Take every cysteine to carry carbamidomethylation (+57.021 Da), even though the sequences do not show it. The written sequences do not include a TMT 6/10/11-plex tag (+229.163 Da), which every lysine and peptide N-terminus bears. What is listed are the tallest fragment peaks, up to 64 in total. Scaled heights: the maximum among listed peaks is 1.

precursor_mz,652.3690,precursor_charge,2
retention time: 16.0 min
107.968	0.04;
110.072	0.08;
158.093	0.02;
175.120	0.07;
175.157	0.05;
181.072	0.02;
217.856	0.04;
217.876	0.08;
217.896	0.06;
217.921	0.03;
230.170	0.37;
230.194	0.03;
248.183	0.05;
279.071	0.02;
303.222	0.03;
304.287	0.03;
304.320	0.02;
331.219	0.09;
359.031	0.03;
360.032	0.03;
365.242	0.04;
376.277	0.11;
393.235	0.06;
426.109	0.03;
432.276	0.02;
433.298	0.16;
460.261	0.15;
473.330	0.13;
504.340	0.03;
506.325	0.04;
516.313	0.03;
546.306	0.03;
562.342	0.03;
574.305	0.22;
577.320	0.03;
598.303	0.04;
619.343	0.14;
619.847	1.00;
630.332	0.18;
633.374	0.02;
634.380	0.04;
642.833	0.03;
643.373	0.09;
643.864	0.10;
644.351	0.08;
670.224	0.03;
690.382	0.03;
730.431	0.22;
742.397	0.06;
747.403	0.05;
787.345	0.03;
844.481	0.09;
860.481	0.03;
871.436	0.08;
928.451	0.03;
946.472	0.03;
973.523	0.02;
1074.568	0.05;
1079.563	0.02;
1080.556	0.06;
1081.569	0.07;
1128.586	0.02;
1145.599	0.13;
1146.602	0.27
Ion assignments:
y1+ +K: 376.277
y2+ +G: 433.298
y3+ +E: 562.342
y4+ +A: 633.374
y5+ +P: 730.431
y6+ +N: 844.481
y7+ +E: 973.523
b1+ +T: 331.219
b2+ +E: 460.261
b3+ +N: 574.305
b5+ +PA: 742.397
b6+ +E: 871.436
b7+ +G: 928.451
a1+: 303.222
a3+: 546.306
intact tag: 230.170
Peptide candidates:
1. TENPAEGK [99%]
Mods: only the fixed ones
Elemental formula: C50[13C]8H96N12[15N]2O19
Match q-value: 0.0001
Protein match: Matrin-3 (Matr3, P43244)
Protein positions: 618-625
Organism: Rattus norvegicus
Measured neutral mass: 1302.723 Da
Order not fixed by the main ion series: none

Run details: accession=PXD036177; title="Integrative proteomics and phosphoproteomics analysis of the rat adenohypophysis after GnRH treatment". The sample was prepared from Rattus norvegicus. Sample conditions: material: adenohypophysis; multiplexed conditions: negative control and GnRH (gonadorelin) treated. Enzyme used for proteolysis: trypsin. Spectra from Q Exactive HF, fragmentation method HCD.